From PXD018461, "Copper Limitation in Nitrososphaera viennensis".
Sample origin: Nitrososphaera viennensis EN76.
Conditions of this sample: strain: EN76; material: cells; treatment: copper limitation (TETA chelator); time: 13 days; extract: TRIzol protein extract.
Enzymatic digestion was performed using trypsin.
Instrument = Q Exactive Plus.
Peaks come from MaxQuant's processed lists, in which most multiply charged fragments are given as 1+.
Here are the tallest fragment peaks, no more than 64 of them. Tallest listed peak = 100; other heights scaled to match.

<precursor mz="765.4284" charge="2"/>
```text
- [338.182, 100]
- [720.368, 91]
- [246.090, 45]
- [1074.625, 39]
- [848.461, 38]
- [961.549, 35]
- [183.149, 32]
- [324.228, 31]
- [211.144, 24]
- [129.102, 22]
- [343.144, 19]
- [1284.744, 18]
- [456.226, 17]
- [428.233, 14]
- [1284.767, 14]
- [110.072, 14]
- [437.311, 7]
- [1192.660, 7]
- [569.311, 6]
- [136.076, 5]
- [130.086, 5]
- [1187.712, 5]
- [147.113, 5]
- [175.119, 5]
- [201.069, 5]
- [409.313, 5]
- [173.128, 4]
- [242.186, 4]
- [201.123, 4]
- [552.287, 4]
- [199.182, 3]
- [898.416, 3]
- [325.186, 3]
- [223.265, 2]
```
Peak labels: y1 +R (175.119); y2 +Y (338.182); y6 (720.368); y7 +K (848.461); y8 +L (961.549); y9 +L (1074.625); y10 +I (1187.712); y11 +P (1284.767); b2 +MN (246.090); b3 +P (343.144); b4 +I (456.226); b5 +L (569.311); b5-17 (552.287); a4 (428.233); int. PI-28 (183.149); int. PI (211.144); int. LK (242.186); int. PIL (324.228); int. NPI (325.186); int. PILL (437.311); imm Y (136.076)
Sequence: MNPILLKPLGDYR (prob. 0.99)
Modifications: none
Theoretical neutral mass: 1528.8436 Da
Intensity explained: 85%
Backbone bonds with an ion: 8 of 12
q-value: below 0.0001
From protein: Probable cobyric acid synthase (cobQ, A0A060HUB3)
Protein's organism: Nitrososphaera viennensis
Neutral mass: 1528.842 Da
Order not shown by the fragments: M1-N2, P8-D11